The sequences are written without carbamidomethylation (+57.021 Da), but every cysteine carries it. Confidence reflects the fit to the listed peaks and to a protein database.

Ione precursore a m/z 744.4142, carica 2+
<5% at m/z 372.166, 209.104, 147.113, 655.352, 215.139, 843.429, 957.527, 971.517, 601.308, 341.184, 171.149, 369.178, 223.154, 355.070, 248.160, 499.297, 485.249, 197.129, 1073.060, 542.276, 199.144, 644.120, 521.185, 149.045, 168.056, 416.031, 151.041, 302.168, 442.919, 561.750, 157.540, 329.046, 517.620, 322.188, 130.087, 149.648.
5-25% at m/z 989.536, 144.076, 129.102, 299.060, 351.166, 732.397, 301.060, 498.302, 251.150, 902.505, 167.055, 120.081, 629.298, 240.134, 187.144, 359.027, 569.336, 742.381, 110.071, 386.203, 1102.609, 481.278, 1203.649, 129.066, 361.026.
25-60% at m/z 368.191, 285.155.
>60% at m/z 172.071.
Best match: [Carbamyl]-QLTLSGIYAHITK
Confidence: confident, 99%
PTMs: carbamylation on the N-terminus
Chemical formula: C67H110N18O20
Precursor mass error: -0.4 ppm
From protein: Forkhead box protein K1 (FOXK1, P85037)
Neutral mass: 1486.814 Da
Annotation: 110.071 -> imm H; 129.102 -> y1-H2O; 130.087 -> y1-NH3; 144.076 -> a1; 147.113 -> y1; 172.071 -> b1; 187.144 -> internal LT-CO; 197.129 -> internal LT-H2O; 209.104 -> internal AH; 215.139 -> internal LT; 223.154 -> internal HI-CO; 248.160 -> y2; 251.150 -> internal HI; 285.155 -> b2; 302.168 -> internal TLS; 322.188 -> internal AHI; 368.191 -> b3-H2O; 369.178 -> b3-NH3; 372.166 -> internal YAH; 386.203 -> b3; 481.278 -> b4-H2O; 485.249 -> internal IYAH; 498.302 -> y4; 569.336 -> y5; 732.397 -> y6; 902.505 -> y8; 971.517 -> y9-H2O; 989.536 -> y9; 1102.609 -> y10

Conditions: This one is from Homo sapiens. Sample conditions: material: lung tissue; clinical group: lung squamous cell carcinoma tumor; method: label-free LC-MS/MS, Q Exactive, basic reversed-phase fractionation; fraction: bRPLC fraction 02. Digestion: trypsin. Fragmentation technique: HCD.